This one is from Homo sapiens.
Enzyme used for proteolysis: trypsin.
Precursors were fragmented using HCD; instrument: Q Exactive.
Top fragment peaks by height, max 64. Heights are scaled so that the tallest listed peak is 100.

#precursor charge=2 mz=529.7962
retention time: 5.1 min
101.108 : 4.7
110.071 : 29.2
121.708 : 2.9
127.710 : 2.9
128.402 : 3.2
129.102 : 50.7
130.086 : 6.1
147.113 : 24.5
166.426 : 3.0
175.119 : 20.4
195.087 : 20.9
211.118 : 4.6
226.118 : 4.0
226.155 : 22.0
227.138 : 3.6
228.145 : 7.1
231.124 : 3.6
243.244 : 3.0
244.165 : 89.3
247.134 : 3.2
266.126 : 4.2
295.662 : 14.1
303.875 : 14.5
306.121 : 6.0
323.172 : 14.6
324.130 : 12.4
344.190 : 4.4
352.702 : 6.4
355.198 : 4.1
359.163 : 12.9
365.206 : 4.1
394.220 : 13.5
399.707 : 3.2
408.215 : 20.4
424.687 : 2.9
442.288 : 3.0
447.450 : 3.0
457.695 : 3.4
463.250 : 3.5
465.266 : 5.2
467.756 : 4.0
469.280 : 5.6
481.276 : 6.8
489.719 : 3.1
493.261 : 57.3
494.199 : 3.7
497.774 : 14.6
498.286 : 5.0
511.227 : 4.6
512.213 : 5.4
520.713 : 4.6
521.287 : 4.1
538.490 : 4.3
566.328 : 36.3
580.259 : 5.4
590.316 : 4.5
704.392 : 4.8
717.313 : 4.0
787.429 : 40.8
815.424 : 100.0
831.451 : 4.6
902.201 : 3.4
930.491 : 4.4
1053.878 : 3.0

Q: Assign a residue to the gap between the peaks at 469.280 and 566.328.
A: Difference 97.048, in line with proline (P) (residue mass 97.053).

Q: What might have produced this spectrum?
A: {"ARHQPPQPK": "99%"}

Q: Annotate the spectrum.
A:
imm K 101.108
imm H 110.071
y1-H2O 129.102
y1-NH3 130.086
y1 147.113
b2-NH3 211.118
int. QP 226.118
y2-H2O 226.155
y2-NH3 227.138
b2 228.145
y2 244.165
b4^2 247.134
int. HQ 266.126
b5^2 295.662
int. QPP 323.172
b6^2 344.190
y3-NH3 355.198
b3 365.206
b7-NH3^2 399.707
b7^2 408.215
a4 465.266
y4 469.280
b4 493.261
p-NH3^2 521.287
y5 566.328
b5 590.316
a7 787.429
b7 815.424
y7 831.451